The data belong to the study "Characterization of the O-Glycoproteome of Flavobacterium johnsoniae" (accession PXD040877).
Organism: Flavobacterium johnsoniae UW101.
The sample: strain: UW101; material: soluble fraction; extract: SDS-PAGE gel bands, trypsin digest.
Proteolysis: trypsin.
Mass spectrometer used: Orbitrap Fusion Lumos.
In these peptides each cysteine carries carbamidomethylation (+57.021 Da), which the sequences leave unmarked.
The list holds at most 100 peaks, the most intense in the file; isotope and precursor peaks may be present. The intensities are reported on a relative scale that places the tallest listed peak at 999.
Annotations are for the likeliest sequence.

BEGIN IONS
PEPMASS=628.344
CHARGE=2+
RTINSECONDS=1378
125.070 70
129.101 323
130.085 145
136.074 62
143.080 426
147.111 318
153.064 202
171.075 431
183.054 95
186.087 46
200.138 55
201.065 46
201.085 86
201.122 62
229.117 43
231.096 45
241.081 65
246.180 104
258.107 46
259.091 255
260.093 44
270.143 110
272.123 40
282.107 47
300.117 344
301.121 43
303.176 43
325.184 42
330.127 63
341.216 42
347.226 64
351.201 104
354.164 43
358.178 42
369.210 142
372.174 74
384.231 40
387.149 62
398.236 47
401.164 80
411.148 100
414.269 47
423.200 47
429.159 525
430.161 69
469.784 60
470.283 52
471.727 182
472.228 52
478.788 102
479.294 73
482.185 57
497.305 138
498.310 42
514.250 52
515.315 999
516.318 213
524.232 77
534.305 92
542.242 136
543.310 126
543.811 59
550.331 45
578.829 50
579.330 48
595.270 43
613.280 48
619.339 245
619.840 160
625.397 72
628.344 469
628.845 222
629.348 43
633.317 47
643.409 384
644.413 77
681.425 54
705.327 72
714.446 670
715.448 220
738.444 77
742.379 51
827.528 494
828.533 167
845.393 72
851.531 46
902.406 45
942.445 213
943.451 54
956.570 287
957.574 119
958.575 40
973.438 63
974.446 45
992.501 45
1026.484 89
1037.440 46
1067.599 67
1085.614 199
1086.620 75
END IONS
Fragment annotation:
129.101 y1-H2O
130.085 y1-NH3
143.080 a2
147.111 y1
153.064 b2-H2O
171.075 b2
200.138 internal-AK
201.085 internal-AE
201.122 internal-TV
231.096 internal-EE-CO
241.081 internal-EE-H2O
246.180 y2
259.091 internal-EE
260.093 internal-EE 13C
270.143 internal-PAT
272.123 a3
282.107 b3-H2O
300.117 b3
301.121 b3 13C
330.127 internal-AEE
347.226 y3
354.164 internal-EEL-H2O
369.210 internal-PATV
372.174 internal-EEL
398.236 internal-KPAT
401.164 a4
411.148 b4-H2O
414.269 y8++
429.159 b4
430.161 b4 13C
469.784 y9-H2O++
470.283 y9-H2O++ 13C
478.788 y9++
479.294 y9++ 13C
497.305 y5-H2O
498.310 y5-H2O 13C
514.250 a5
515.315 y5
516.318 y5 13C
524.232 b5-H2O
534.305 y10-H2O++
542.242 b5
543.310 y10++
543.811 y10++ 13C
578.829 y11++
579.330 y11++ 13C
595.270 b6-H2O
613.280 b6
619.339 precursor-H2O++
619.840 precursor-H2O++ 13C
625.397 y6-H2O
628.344 precursor++
628.845 precursor++ 13C
629.348 precursor++ 13C2
643.409 y6
644.413 y6 13C
714.446 y7
715.448 y7 13C
827.528 y8
828.533 y8 13C
956.570 y9
957.574 y9 13C
958.575 y9 13C2
992.501 b10-H2O
1067.599 y10-H2O
1085.614 y10
1086.620 y10 13C
Assignment: [+42.0106]-GAEELAKPATVK, 75%
Precursor neutral mass: 1254.673 Da